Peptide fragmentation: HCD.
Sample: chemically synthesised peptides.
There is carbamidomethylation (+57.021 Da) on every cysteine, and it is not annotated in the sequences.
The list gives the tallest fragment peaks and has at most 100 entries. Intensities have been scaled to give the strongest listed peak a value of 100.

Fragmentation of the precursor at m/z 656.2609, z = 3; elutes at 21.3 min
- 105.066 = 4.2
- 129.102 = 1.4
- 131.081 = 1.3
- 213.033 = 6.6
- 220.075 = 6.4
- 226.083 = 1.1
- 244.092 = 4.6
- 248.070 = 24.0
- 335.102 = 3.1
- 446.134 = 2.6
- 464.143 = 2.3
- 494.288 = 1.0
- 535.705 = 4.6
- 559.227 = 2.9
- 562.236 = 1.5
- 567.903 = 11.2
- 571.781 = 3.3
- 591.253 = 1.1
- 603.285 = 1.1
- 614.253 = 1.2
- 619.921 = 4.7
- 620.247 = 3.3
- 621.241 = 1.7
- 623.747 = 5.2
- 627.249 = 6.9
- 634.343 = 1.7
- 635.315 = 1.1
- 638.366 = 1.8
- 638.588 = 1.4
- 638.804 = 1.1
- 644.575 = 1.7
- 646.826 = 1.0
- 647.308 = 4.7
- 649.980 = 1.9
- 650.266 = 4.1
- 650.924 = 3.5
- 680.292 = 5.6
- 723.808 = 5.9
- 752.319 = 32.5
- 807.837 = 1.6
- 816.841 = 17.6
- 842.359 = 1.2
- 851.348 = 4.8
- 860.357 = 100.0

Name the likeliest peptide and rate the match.
SCSEGSIESCTCDYRR - 99%

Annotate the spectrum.
860.357: y14 2+; 752.319: y12 2+; 248.070: b2; 816.841: y13 2+; 627.249: y15 3+; 220.075: a2; 723.808: y11 2+; 680.292: y10 2+; 623.747: y9 2+; 851.348: y14-H2O 2+; 335.102: b3; 559.227: y8 2+; 446.134: b4-H2O; 464.143: b4; 807.837: y13-H2O 2+; 494.288: y3